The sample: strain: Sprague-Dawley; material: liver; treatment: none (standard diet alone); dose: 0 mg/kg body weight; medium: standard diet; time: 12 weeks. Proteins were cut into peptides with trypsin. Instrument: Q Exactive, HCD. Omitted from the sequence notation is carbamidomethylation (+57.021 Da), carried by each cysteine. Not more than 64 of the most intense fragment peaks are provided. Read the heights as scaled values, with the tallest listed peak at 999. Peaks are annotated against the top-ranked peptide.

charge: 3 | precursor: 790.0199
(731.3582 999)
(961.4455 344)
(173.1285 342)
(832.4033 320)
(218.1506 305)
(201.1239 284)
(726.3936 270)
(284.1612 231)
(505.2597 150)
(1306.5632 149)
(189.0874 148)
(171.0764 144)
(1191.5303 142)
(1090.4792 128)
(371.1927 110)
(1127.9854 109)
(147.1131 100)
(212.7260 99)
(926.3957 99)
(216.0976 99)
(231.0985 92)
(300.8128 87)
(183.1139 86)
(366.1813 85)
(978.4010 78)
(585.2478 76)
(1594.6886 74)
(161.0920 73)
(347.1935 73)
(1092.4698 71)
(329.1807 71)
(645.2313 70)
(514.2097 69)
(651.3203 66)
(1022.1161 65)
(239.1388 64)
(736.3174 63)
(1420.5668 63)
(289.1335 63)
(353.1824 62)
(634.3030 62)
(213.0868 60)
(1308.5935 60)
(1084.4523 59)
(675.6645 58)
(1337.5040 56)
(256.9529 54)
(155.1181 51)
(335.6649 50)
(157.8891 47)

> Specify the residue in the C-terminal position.
K, that is, lysine.

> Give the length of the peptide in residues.
Residues: 22.

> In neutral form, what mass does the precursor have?
Neutral mass: 2367.038 Da; formula: (m/z − 1.00728) × 3.

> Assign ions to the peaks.
y(1) 147.1131; ST-CO internal 161.0920; ST-H2O internal 171.0764; a(2) 173.1285; b(2)-H2O 183.1139; ST internal 189.0874; b(2) 201.1239; TE-H2O internal 213.0868; SQ internal 216.0976; y(2) 218.1506; TE internal 231.0985; b(3)-H2O 284.1612; CK internal 289.1335; y(3)-H2O 329.1807; y(3) 347.1935; y(7)²⁺ 366.1813; b(4)-H2O 371.1927; y(5) 505.2597; PESAE internal 514.2097; PESAEA internal 585.2478; y(6) 634.3030; y(7) 731.3582; y(8) 832.4033; y(17)²⁺ 926.3957; y(9) 961.4455; y(20)²⁺ 1084.4523; y(10) 1090.4792; y(21)²⁺ 1127.9854; y(11) 1191.5303; y(12) 1306.5632; y(14) 1594.6886

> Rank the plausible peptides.
LSTSQDAACKDTEETPESAEAK, 99%

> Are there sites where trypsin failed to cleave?
1, on the C-terminal side of K10.

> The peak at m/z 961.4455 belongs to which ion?
m/z: 961.4455 | Ion: y(9) | Description: the last 9 residues (ETPESAEAK), charge 1+

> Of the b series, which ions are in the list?
b2.

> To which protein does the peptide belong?
Protein phosphatase 6, regulatory subunit 3 (Ppp6r3, A0ABK0LZ23), residues 828 to 849 (shared; other genes: 1).